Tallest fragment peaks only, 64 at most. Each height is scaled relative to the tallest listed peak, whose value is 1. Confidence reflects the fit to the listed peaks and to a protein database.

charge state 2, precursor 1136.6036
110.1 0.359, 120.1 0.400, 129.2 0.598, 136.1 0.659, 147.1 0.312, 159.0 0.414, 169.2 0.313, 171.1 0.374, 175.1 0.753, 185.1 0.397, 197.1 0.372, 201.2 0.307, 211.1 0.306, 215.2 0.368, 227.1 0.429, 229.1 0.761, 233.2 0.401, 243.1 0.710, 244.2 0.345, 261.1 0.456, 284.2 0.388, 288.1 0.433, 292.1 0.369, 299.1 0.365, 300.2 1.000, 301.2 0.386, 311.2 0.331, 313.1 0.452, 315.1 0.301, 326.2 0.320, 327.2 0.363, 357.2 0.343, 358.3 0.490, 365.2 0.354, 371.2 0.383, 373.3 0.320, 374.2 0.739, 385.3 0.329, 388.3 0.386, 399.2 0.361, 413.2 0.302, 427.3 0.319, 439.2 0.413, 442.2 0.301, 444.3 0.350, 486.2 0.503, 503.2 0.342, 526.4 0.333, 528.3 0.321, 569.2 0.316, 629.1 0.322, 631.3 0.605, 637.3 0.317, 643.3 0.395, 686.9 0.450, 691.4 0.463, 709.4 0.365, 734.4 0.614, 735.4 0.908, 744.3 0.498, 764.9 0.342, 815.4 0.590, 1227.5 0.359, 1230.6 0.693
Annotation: 136.1 is immonium Y, 175.1 is y1, 233.2 is a2, 243.1 is b2-H2O, 261.1 is b2, 374.2 is y3 or b3, 503.2 is b4, 528.3 is y5, 631.3 is b5, 691.4 is y6, 744.3 is b6, 764.9 is y14^2, 815.4 is b7, 1230.6 is y11
Candidates:
  (+26.02)-YALEQLAQVPDITLYGPAQR	probable, 90%
PTMs: an acetaldehyde adduct on the N-terminus
Calculated monoisotopic mass: 2271.1899 Da
Precursor mass error: +1.2 ppm
Bond coverage: 9 of 19
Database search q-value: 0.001

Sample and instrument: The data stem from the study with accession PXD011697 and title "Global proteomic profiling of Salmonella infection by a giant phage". Biological source: Salmonella phage SPN3US. Sample conditions: material: cells; medium: M9CA medium with glucose. Protease used: trypsin. The experiment used Orbitrap Fusion Lumos as its mass spectrometer. Fragments were measured at unit resolution, so match them within 0.5 m/z.